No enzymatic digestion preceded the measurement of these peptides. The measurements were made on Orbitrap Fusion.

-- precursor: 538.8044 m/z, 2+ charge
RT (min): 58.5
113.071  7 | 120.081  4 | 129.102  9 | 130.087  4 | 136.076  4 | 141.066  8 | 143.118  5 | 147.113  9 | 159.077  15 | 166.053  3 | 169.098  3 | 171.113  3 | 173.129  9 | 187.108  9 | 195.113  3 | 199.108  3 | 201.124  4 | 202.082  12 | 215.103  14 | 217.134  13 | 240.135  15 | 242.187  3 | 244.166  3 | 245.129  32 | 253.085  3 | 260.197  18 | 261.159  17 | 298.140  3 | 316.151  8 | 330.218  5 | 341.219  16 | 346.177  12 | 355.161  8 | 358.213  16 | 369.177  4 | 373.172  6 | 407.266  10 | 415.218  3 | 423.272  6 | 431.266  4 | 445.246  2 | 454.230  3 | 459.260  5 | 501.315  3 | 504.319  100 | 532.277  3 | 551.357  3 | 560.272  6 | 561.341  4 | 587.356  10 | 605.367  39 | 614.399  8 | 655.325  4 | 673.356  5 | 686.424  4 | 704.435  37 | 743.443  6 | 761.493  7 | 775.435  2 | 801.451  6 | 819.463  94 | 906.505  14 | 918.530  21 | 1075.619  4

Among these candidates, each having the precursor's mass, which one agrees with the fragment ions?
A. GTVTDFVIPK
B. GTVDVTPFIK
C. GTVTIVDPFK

GTVDVTPFIK, candidate B. Series b and y, matched ions: 5 for A, 10 for B and 4 for C.

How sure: 0.99
Ions assigned:
147.113,y1
260.197,y2
407.266,y3
504.319,y4
605.367,y5
704.435,y6
819.463,y7
918.530,y8
159.077,b2
373.172,b4
129.102,y1-H2O
130.087,y1-NH3
242.187,y2-H2O
587.356,y5-H2O
686.424,y6-H2O
801.451,y7-H2O
141.066,b2-H2O
240.135,b3-H2O
355.161,b4-H2O
454.230,b5-H2O
171.113,int TP-CO
173.129,int TV-CO
187.108,int VD-CO
199.108,int TP
201.124,int TV
215.103,int VD
217.134,int PF-CO
245.129,int PF
261.159,int FI
298.140,int TVD-H2O
316.151,int TVD
346.177,int TPF
358.213,int PFI
415.218,int TVDV
445.246,int VTPF
459.260,int TPFI
120.081,immonium F